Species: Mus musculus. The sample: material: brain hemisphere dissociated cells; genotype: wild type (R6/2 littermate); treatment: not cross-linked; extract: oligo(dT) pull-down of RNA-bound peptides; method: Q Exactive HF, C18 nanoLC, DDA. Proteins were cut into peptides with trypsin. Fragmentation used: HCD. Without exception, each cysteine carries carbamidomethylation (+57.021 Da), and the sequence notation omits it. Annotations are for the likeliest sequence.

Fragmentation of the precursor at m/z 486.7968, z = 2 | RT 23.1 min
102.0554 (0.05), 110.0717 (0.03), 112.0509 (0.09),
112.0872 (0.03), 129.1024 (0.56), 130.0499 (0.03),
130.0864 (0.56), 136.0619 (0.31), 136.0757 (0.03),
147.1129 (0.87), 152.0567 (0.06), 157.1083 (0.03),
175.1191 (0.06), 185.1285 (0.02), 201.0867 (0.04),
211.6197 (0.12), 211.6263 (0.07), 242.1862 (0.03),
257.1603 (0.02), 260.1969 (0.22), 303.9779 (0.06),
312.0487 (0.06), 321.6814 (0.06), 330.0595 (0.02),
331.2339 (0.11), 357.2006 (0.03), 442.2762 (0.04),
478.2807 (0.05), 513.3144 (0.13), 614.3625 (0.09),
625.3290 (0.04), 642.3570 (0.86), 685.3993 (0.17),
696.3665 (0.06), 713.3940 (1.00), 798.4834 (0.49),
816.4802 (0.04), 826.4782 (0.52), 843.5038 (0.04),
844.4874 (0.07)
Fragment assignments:
m/z 713.3940: b7
m/z 147.1129: y1
m/z 642.3570: b6
m/z 129.1024: y1-H2O
m/z 130.0864: y1-NH3
m/z 826.4782: b8
m/z 798.4834: a8
m/z 260.1969: y2
m/z 685.3993: a7
m/z 513.3144: b5
m/z 331.2339: y3
m/z 614.3625: a6
m/z 696.3665: b7-NH3
m/z 321.6814: b6^2
m/z 478.2807: precursor-NH3^2
m/z 102.0554: imm E
m/z 625.3290: b6-NH3
m/z 816.4802: y8
m/z 442.2762: b4
m/z 201.0867: internal AE
m/z 357.2006: b7^2
m/z 112.0872: imm R-NH3
m/z 242.1862: y2-H2O
m/z 257.1603: b5^2
m/z 185.1285: internal AL
Best match: RITAAEALK - confident
Elemental formula: C42H77N13O13
Share of listed intensity explained: 85%
Source protein: Calcium/calmodulin-dependent protein kinase type II subunit alpha (Camk2a, P11798)
Residues: 259-267
Taxon: Mus musculus
Neutral mass: 971.579 Da